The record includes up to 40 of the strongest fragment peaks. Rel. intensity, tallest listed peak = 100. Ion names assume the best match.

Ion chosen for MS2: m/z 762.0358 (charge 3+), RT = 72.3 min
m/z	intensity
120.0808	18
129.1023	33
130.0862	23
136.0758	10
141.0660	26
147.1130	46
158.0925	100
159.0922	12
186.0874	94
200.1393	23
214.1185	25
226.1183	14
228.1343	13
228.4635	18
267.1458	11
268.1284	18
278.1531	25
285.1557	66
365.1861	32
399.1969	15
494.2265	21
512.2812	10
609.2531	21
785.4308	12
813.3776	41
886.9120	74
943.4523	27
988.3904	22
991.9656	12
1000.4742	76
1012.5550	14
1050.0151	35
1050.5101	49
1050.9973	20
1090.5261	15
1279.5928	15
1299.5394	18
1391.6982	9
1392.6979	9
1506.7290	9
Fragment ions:
147.1130 y1 +K
278.1531 y2 +M
365.1861 y3 +S
494.2265 y4 +E
609.2531 y5 +D
988.3904 y8 +YTD
1299.5394 y11 +PVD
813.3776 y14++ +GLR
886.9120 y15++ +F
943.4523 y16++ +I
1000.4742 y17++ +N
1050.0151 y18++ +V
186.0874 b2 +NA
285.1557 b3 +V
399.1969 b4 +N
512.2812 b5 +I
129.1023 y1-H2O
130.0862 y1-NH3
991.9656 y17-NH3++
267.1458 b3-H2O
268.1284 b3-NH3
158.0925 a2
200.1393 internal NI-CO
214.1185 internal VN
228.1343 internal NI
120.0808 immonium F
136.0758 immonium Y
1050.5101 y18++ isotope
Best hit: NAVNIFGLRPVDYTDDESMK
Certainty: 99%
Lower-ranked matches: none
Molecular formula: C99H154N26O34S; Theoretical neutral mass: 2283.0841 Da; Precursor error: +0.6 ppm; Bonds covered: 12 of 19; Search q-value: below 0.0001; Source protein: BRCA1-associated RING domain protein 1 (BARD1, Q99728); Position in protein: 521-540; Observed mass: 2283.086 Da; Order not shown by the fragments: N1-A2, G7-R9, P10-D12, Y13-D15

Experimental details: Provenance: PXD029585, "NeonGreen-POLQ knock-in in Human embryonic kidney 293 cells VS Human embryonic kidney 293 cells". The sample comes from Homo sapiens. Sample conditions: strain: HEK-293T; material: nuclear extract; extract: mNeonGreen-Trap immunoprecipitation. Protease for the digest: trypsin. Recorded with HCD fragmentation (instrument: Orbitrap Exploris 480).